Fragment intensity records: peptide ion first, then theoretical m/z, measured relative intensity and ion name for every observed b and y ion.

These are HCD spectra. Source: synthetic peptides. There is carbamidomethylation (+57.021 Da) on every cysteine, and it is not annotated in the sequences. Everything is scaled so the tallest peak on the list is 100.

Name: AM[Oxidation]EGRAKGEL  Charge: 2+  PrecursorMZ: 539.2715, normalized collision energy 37
```text
[132.102 18] = y1
[219.080 19] = b2
[365.714 9] = y7++
[473.724 19] = b9++
[503.753 18] = y9++
[730.421 48] = y7
[760.377 19] = b7
[817.398 9] = b8
[859.463 100] = y8
```

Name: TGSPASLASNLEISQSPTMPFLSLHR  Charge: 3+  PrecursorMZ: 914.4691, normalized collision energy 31
```text
[175.119 31] = y1
[312.178 9] = y2
[414.198 10] = b5
[425.262 5] = y3
[435.253 23] = y7++
[500.773 7] = y8++
[501.230 4] = b6
[512.294 17] = y4
[599.824 32] = y10++
[614.314 5] = b7
[625.378 16] = y5
[643.340 12] = y11++
[685.352 7] = b8
[707.369 6] = y12++
[750.885 11] = y13++
[807.427 7] = y14++
[869.499 100] = y7
[871.948 6] = y15++
[928.490 9] = y16++
[999.511 9] = b11
[1000.540 16] = y8
[1029.028 12] = y18++
[1064.546 24] = y19++
[1101.587 14] = y9
[1121.089 12] = y20++
[1128.553 9] = b12
[1164.604 14] = y21++
[1198.640 82] = y10
[1241.637 9] = b13
[1285.672 39] = y11
[1413.731 15] = y12
[1500.763 16] = y13
[1613.847 9] = y14
```

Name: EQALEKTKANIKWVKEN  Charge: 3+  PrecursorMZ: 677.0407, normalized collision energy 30
```text
[133.061 45] = y1
[258.108 78] = b2
[262.103 20] = y2
[329.146 61] = b3
[390.198 65] = y3
[402.224 18] = y6++
[442.230 10] = b4
[489.267 32] = y4
[515.788 12] = y8++
[551.306 13] = y9++
[665.878 25] = y11++
[675.346 80] = y5
[729.925 44] = y12++
[770.928 9] = b13++
[794.446 54] = y13++
[803.441 54] = y6
[820.462 47] = b14++
[850.988 52] = y14++
[884.509 10] = b15++
[886.507 100] = y15++
[916.525 11] = y7
[1101.605 13] = y9
```

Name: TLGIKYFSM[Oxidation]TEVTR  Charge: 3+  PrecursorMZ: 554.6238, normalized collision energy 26
```text
[175.119 2] = y1
[215.139 22] = b2
[272.160 4] = b3
[276.167 3] = y2
[303.166 1] = y5++
[375.235 8] = y3
[376.684 2] = y6++
[385.245 1] = b4
[420.200 1] = y7++
[493.734 1] = y8++
[504.278 7] = y4
[529.273 1] = b9++
[575.266 1] = y9++
[579.797 1] = b10++
[605.325 16] = y5
[639.313 19] = y10++
[676.403 1] = b6
[695.855 4] = y11++
[724.366 100] = y12++
[752.361 3] = y6
[780.908 5] = y13++
[823.471 2] = b7
[839.393 7] = y7
[910.503 2] = b8
[986.461 9] = y8
[1057.539 1] = b9
[1149.525 10] = y9
[1277.620 1] = y10
```

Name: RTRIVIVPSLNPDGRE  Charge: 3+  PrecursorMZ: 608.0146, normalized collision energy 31
```text
[148.060 76] = y1
[207.632 3] = b3++
[287.135 4] = y5++
[313.708 3] = b5++
[361.183 55] = y3
[370.250 10] = b6++
[419.785 29] = b7++
[492.741 21] = y9++
[511.827 7] = b9++
[568.369 8] = b10++
[573.263 18] = y5
[598.817 100] = y11++
[625.391 25] = b11++
[687.306 11] = y6
[731.430 67] = b13++
[838.562 6] = b7
[887.422 12] = y8
[984.474 18] = y9
```

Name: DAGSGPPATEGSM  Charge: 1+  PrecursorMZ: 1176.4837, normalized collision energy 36
```text
[150.058 2] = y1
[187.071 3] = b2
[237.090 2] = y2
[244.093 4] = b3
[294.112 4] = y3
[331.125 1] = b4
[388.146 10] = b5
[423.154 2] = y4
[485.199 9] = b6
[524.202 7] = y5
[582.252 7] = b7
[653.289 13] = b8
[692.292 21] = y7
[754.337 7] = b9
[789.345 100] = y8
[846.366 10] = y9
[883.379 2] = b10
[933.398 1] = y10
[940.401 1] = b11
[990.420 1] = y11
[1027.433 1] = b12
```